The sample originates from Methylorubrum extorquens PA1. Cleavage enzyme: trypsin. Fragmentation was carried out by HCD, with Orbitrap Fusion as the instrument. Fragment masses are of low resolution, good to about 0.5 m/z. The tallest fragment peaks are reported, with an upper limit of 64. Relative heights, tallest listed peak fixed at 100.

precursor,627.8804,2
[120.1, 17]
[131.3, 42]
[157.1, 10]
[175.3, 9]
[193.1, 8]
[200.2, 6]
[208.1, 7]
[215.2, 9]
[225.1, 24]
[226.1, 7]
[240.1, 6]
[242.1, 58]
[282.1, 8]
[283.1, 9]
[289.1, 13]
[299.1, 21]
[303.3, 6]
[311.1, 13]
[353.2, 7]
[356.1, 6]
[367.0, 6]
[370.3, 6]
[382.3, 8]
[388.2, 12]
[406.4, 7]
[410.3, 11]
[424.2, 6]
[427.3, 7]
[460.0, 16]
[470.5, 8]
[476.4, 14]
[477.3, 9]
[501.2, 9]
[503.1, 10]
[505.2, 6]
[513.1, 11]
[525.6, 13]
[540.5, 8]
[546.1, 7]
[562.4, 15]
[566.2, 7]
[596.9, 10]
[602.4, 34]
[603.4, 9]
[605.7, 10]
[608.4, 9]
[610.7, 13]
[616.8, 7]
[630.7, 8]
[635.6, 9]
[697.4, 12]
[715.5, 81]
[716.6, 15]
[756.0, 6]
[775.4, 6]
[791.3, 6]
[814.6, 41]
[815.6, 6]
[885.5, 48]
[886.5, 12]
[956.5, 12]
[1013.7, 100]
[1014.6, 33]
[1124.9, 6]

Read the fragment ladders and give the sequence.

The precursor ion at m/z 627.8804 carries charge 2+, so its neutral mass is 1253.746 Da.

y fragments, read from the C-terminus, starting with one water and one proton (19.018):
y1 175.3: +156.3 = R
y 289.1: +113.8 = perhaps N, or G + G
y 388.2: +99.1 = V
y 501.2: +113.0 = L/I
y 602.4: +101.2 = T
y 715.5: +113.1 = L/I
y 814.6: +99.1 = V
y 885.5: +70.9 = A
y 956.5: +71.0 = A
y 1013.7: +57.2 = G
Step from the final y ion to the whole peptide (MH+): 241.1 = a gap that fits K/Q + L/I (order open)

In the b series, reading runs from the N-terminus and begins at a proton (1.007):
b2 242.1: +241.1 = a gap that fits K/Q + L/I (order open)
b3 299.1: +57.0 = G
b 540.5: +241.4 = a gap that fits K/Q + L/I (order open)

Reading, N- to C-terminus: <241.1>GAAVLTLV<113.8>R (unresolved stretches are given as masses). L is written for L/I.

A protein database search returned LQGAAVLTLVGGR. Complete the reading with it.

Gap 241.1 -> LQ (241.143)
Gap 113.8 -> GG (114.043)
Whole peptide: calculated 1253.746 Da, measured 1253.746.

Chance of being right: 99%
Labelled peaks: 157.1 -> y1-H2O, 175.3 -> y1, 215.2 -> y2-NH3, 225.1 -> b2-NH3, 242.1 -> b2, 282.1 -> b3-NH3, 289.1 -> y3, 299.1 -> b3, 353.2 -> b4-NH3, 388.2 -> y4, 424.2 -> b5-NH3, 501.2 -> y5, 540.5 -> b6, 562.4 -> y12-H2O^2, 602.4 -> y6, 603.4 -> y6 isotope, 697.4 -> y7-H2O, 715.5 -> y7, 716.6 -> y7 isotope, 814.6 -> y8, 815.6 -> y8 isotope, 885.5 -> y9, 886.5 -> y9 isotope, 956.5 -> y10, 1013.7 -> y11, 1014.6 -> y11 isotope